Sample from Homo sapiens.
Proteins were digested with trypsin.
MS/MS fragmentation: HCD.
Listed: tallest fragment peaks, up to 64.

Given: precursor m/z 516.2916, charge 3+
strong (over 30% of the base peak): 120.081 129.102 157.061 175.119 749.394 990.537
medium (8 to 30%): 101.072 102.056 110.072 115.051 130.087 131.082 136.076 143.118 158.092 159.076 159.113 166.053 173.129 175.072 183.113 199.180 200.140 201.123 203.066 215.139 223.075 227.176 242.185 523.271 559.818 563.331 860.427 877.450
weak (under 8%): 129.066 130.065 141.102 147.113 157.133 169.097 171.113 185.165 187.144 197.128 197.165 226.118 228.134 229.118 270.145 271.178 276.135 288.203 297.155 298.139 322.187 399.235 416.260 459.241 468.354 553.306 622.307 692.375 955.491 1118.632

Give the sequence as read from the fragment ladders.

In neutral form, the 3+ precursor at m/z 516.2916 has a mass of 1545.853 Da.

Series: y; read from: C-terminus; start: water plus a proton (19.018):
y1 175.119: +156.101 = R
y2 288.203: +113.084 = L/I
y3 416.260: +128.057 = Q
y4 563.331: +147.071 = F
y5 692.375: +129.044 = E
y6 749.394: +57.019 = G
y7 877.450: +128.056 = Q
y8 990.537: +113.087 = L/I
y9 1118.632: +128.095 = K
Delta (MH+ - last y): 428.23 = residues left unassigned

These steps get as far as [428.23 Da]KLQGEFQLR, leaving the gaps open. L stands for leucine or isoleucine, which have the same mass.

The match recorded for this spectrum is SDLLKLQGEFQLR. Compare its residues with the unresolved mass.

- SDLL: calculated 428.227, observed 428.23
Calculated mass 1545.851 Da; observed 1545.853 Da.

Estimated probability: 99%
Peaks accounted for:
- 120.081: imm F
- 749.394: y6
- 175.119: y1
- 990.537: y8
- 877.450: y7
- 563.331: y4
- 175.072: a2
- 102.056: imm E
- 203.066: b2
- 101.072: imm Q
- 559.818: y9^2+
- 860.427: y7-NH3
- 158.092: y1-NH3
- 416.260: y3
- 288.203: y2
- 298.139: b3-H2O
- 1118.632: y9
- 468.354: internal-LLKL
- 692.375: y5
- 271.178: y2-NH3
- 399.235: y3-NH3